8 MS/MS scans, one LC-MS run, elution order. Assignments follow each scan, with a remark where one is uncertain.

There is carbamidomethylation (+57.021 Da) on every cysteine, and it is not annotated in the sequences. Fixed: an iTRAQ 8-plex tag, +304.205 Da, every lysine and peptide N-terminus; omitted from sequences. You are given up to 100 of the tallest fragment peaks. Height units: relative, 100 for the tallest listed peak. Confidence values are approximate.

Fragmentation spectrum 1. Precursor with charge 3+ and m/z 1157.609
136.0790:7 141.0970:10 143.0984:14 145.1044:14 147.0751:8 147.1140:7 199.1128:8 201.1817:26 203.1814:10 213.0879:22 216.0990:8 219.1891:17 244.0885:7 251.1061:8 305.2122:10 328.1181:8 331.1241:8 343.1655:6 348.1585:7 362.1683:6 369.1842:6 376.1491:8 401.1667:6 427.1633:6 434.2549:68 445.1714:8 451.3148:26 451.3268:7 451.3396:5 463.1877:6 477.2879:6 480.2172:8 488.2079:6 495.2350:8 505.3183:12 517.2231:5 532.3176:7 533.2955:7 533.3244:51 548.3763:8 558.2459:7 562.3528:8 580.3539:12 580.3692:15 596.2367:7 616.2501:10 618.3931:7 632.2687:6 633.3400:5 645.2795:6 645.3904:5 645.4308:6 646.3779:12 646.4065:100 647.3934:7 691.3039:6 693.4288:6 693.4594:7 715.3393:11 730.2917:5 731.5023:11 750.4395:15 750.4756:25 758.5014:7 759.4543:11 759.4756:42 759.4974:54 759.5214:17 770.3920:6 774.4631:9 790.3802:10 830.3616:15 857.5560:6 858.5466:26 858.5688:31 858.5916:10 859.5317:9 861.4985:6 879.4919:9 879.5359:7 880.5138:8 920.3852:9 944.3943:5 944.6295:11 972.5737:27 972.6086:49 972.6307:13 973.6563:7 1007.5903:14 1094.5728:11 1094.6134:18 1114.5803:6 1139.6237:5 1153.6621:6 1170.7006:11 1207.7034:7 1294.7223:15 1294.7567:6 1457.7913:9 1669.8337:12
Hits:
1) EVLIVNPTSSNQVDPDYSLSQEGLEK isolated at M+1 (0.75)
2) EVLIVNPTSSN[Deamidated]QVDPDYSLSQEGLEK (0.20)
The extra dalton could be deamidation or an isotope peak.
Protein's organism: Arachis hypogaea
Peak labels, taking the likeliest candidate: {"y1": 451.3148, "y2": 580.3539, "y4": 750.4756, "y5": 879.4919, "y7": 1094.6134, "y8": 1207.7034, "y9": 1294.7223, "y10": 1457.7913, "y12": 1669.8337, "b1": 434.2549, "b2": 533.3244, "b3": 646.4065, "b4": 759.4974, "b5": 858.5688, "b6": 972.6086, "b8": 1170.7006, "y2-18": 562.3528, "y5-18": 861.4985, "b8-17": 1153.6621, "a4": 731.5023, "int(PDY)": 376.1491, "tag ion": 305.2122}

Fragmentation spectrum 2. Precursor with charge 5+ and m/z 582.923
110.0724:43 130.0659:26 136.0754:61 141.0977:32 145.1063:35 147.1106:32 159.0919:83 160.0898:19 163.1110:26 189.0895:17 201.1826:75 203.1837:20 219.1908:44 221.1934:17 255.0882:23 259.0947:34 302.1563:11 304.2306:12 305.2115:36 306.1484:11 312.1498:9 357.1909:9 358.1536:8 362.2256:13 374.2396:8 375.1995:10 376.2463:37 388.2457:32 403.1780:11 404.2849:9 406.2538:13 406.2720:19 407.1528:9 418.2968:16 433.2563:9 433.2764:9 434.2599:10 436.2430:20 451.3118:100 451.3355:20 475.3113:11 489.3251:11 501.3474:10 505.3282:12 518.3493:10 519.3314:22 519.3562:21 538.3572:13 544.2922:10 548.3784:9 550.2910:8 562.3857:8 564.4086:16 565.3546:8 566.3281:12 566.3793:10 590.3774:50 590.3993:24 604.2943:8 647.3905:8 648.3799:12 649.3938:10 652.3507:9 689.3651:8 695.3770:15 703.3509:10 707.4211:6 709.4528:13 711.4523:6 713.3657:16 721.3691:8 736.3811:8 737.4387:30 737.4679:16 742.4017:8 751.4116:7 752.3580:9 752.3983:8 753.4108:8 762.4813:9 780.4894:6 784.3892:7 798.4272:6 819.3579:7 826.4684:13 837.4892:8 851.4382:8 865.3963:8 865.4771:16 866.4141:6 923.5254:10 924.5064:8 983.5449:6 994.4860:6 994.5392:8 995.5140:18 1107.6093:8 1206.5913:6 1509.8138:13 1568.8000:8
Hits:
1) AGFDGIEIHGAHGYLIDQFLK isolated at M+1 (0.70)
Peak labels: {"y1": 451.3118, "y2": 564.4086, "b1": 376.2463, "b2": 433.2764, "b4": 695.3770, "b5": 752.3983, "b6": 865.4771, "b7": 994.5392, "b8": 1107.6093, "b12": 1509.8138, "a6": 837.4892, "immonium H": 110.0724, "immonium Y": 136.0754}

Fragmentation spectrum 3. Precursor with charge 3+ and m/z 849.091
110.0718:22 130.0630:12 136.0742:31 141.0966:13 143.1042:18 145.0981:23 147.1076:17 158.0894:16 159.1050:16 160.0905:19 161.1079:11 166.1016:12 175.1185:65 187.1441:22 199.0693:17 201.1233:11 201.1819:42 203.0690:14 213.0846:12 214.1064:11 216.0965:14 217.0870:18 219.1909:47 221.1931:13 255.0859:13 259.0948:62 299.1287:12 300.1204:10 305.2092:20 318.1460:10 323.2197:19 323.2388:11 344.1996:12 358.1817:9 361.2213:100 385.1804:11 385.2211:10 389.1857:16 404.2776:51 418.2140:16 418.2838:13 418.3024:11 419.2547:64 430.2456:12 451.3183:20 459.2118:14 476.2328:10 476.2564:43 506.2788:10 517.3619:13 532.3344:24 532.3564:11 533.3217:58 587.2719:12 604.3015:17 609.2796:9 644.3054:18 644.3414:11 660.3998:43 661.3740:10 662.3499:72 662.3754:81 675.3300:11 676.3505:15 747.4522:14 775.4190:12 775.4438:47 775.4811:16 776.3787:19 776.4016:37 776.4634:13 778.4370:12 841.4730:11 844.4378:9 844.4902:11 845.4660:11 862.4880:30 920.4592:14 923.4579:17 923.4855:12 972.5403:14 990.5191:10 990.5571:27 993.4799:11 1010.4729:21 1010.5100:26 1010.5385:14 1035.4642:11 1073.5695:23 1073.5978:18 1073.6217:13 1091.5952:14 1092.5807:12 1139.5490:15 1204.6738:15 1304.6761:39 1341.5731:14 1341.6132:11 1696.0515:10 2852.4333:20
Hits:
1) VEEISQTIDSESFTAQN[Deamidated]SVR (0.98)
Modified residues: deamidation on N17; Protein's organism: Arachis hypogaea; Order not fixed by the main ion series: D9-S10, Q16-N17, S18-V19
Peak labels: {"y1": 175.1185, "y3": 361.2213, "y5": 604.3015, "y6": 675.3300, "y7": 776.3787, "y8": 923.4579, "y9": 1010.4729, "y10": 1139.5490, "y12": 1341.5731, "b1": 404.2776, "b2": 533.3217, "b3": 662.3754, "b4": 775.4438, "b5": 862.4880, "b6": 990.5571, "b7": 1091.5952, "b8": 1204.6738, "y1-17": 158.0894, "y3-17": 344.1996, "y4-17": 459.2118, "y5-17": 587.2719, "y9-17": 993.4799, "b6-18": 972.5403, "b7-18": 1073.5695, "a4": 747.4522, "tag ion": 305.2092}

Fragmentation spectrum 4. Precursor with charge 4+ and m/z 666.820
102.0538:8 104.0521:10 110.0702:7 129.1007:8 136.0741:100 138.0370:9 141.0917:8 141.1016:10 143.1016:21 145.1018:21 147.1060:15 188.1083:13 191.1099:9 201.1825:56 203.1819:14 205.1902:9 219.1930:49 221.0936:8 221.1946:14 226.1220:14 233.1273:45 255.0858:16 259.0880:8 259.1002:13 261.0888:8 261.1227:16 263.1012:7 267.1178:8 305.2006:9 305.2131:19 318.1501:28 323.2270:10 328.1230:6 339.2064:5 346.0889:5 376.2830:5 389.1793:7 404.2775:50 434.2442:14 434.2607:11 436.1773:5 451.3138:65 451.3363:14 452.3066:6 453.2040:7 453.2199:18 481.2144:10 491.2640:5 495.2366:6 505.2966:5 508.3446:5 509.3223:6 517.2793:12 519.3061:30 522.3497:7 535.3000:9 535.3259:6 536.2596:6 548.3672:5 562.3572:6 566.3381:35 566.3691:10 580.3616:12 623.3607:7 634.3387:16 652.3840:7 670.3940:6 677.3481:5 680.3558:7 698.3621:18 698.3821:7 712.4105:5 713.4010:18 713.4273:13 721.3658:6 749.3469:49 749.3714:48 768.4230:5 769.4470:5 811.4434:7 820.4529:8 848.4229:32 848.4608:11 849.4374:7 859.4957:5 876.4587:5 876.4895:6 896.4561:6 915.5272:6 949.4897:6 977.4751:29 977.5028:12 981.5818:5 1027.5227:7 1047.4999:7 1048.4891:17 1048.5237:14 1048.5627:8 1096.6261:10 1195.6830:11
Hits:
1) VN[Deamidated]DDVEAPYGYMEYFDK (0.99)
Modified residues: deamidation on N2; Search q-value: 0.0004; Order not fixed by the main ion series: P8-E13
Peak labels: {"y1": 451.3138, "y2": 566.3381, "y3": 713.4010, "y4": 876.4895, "b1": 404.2775, "b2": 519.3061, "b3": 634.3387, "b4": 749.3714, "b5": 848.4229, "b6": 977.4751, "b7": 1048.5237, "a1": 376.2830, "a4": 721.3658, "int(N[Deamidated]DD)": 346.0889, "int(APYG)": 389.1793, "immonium E": 102.0538, "immonium M": 104.0521, "immonium Y": 136.0741, "tag ion": 305.2131}

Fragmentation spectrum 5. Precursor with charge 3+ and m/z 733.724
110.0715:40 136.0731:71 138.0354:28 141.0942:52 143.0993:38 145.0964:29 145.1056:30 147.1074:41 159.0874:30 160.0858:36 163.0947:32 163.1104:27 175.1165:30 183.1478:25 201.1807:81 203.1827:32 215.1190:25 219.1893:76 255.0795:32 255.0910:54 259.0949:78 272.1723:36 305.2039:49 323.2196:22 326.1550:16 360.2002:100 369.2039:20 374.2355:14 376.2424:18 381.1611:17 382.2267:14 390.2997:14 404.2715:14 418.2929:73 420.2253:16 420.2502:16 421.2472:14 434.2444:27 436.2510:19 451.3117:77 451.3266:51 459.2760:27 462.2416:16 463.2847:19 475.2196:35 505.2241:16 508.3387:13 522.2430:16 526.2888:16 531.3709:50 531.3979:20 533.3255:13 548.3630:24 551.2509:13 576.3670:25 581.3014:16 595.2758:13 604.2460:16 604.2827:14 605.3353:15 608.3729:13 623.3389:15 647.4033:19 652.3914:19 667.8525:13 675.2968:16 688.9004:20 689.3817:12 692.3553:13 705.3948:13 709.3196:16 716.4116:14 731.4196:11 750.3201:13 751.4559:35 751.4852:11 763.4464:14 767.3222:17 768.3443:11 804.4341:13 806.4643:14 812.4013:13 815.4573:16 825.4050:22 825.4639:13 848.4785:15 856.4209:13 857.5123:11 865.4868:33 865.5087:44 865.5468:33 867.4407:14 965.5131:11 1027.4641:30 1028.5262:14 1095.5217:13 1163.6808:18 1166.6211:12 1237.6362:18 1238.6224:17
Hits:
1) ILYGNPPIFIYEN[Deamidated]GQR (0.95)
Modified residues: deamidation on N13; Order not fixed by the main ion series: Y3-G4, P7-I8, F9-I10, Y11-E12, G14-Q15
Peak labels: {"y1": 175.1165, "y3": 360.2002, "y4": 475.2196, "y6": 767.3222, "y8": 1027.4641, "y10": 1237.6362, "y11^2": 667.8525, "b1": 418.2929, "b2": 531.3709, "b4": 751.4559, "b5": 865.5087, "y6-17": 750.3201, "y8-18^2": 505.2241, "b5-17": 848.4785, "a1": 390.2997, "immonium Y": 136.0731}

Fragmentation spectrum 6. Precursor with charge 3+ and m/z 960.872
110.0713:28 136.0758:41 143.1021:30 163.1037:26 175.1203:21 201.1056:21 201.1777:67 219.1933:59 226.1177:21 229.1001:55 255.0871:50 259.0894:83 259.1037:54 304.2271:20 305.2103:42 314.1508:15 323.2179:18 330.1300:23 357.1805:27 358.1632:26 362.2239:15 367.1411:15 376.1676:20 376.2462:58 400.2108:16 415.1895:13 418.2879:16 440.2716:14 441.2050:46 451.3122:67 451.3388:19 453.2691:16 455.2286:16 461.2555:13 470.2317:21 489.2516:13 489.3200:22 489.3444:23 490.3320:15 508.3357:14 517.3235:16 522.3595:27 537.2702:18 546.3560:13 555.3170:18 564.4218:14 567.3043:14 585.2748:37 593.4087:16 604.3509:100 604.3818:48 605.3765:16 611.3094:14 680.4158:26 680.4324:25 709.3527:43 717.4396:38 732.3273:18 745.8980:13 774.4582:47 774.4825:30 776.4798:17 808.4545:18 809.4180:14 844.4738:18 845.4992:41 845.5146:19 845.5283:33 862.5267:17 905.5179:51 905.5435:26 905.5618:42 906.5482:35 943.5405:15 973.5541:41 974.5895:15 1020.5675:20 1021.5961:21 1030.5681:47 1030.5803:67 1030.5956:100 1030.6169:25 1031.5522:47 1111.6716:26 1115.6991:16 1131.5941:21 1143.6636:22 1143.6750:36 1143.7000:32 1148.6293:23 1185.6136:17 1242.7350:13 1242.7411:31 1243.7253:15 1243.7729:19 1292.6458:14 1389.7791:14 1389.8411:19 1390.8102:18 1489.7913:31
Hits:
1) AIDLGAQGIVFPMIQDPQSAAK isolated at M+2 (0.99)
Modified residues: only the fixed ones; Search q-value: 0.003; Order not fixed by the main ion series: I2-D3, P12-I14, P17-Q18, S19-A20
Peak labels: {"y1": 451.3122, "y2": 522.3595, "y4": 680.4324, "y6": 905.5435, "y6^2": 453.2691, "y7": 1020.5675, "y8": 1148.6293, "y11": 1489.7913, "b1": 376.2462, "b3": 604.3509, "b4": 717.4396, "b5": 774.4582, "b6": 845.4992, "b7": 973.5541, "b8": 1030.5803, "b9": 1143.6636, "b10": 1242.7350, "b11": 1389.7791, "y8-17": 1131.5941, "int(FPM)": 376.1676, "int(FPMI)": 489.2516, "tag ion": 305.2103, "y6 iso1": 906.5482}

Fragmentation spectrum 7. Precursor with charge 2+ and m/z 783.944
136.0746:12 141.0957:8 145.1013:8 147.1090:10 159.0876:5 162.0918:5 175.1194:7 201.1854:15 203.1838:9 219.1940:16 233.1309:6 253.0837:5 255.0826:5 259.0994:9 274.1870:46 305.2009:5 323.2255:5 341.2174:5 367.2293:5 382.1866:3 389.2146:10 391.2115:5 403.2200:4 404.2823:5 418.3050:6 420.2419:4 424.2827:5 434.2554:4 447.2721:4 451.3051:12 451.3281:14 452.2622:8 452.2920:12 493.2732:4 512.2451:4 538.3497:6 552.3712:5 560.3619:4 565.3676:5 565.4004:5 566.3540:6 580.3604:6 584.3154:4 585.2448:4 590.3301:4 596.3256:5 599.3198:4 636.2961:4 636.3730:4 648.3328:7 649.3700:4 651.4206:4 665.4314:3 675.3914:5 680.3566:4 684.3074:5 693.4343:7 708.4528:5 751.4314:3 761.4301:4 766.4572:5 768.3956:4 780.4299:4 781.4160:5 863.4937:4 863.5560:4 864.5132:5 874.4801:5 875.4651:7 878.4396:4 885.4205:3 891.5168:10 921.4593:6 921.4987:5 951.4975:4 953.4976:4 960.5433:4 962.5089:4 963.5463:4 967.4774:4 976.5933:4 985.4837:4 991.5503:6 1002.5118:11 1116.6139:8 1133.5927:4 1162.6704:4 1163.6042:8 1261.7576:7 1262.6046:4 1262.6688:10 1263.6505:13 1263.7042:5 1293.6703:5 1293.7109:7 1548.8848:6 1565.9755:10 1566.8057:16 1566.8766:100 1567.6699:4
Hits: not identified

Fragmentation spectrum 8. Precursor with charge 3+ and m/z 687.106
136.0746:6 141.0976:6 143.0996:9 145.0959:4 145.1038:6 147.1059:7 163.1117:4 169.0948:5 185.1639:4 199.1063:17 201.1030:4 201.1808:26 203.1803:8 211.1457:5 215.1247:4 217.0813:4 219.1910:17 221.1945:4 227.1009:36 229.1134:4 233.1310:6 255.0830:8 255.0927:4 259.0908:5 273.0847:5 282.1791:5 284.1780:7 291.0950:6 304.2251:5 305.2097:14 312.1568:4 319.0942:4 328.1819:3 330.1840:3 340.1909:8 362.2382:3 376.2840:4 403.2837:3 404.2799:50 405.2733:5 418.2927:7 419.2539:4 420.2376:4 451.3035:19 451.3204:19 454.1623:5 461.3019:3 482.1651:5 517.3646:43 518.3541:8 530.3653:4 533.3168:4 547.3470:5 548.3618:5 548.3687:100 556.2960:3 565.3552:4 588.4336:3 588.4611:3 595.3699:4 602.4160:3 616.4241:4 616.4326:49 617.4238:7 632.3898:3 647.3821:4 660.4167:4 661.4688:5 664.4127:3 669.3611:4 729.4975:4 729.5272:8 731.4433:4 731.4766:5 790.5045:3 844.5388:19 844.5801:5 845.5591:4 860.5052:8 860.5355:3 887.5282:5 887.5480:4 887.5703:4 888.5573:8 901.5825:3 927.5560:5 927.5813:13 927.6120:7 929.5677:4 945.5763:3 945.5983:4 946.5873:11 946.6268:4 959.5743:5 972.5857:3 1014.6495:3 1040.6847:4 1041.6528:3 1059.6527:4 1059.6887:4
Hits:
1) VIVLDTLLPEIPK isolated at M+1 (0.99)
Modified residues: only the fixed ones; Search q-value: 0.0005; Order not fixed by the main ion series: E10-I11
Peak labels: {"y1": 451.3204, "y2": 548.3687, "y4": 790.5045, "y5": 887.5480, "b1": 404.2799, "b2": 517.3646, "b3": 616.4326, "b4": 729.5272, "b5": 844.5388, "b6": 945.5983, "y7-18^2": 548.3618, "b6-18": 927.5813, "b7-18": 1040.6847, "a1": 376.2840, "a3": 588.4336, "tag ion": 305.2097, "y5 iso1": 888.5573}

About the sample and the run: The sample analysed here came from Arachis hypogaea. Proteomic identification and quantitation of peanut shells under different treatment conditions. Samples were iTRAQ-labelled, pooled into two multiplexed sets, and each set was separated into high-pH reversed-phase fractions analysed by LC-MS/MS. Recorded for this sample: run type: fraction series; material: shell; extract: high-pH reversed-phase peptide fraction; itraq channels: mixed treatment conditions. Proteins were digested with trypsin. Instrument used: TripleTOF 5600.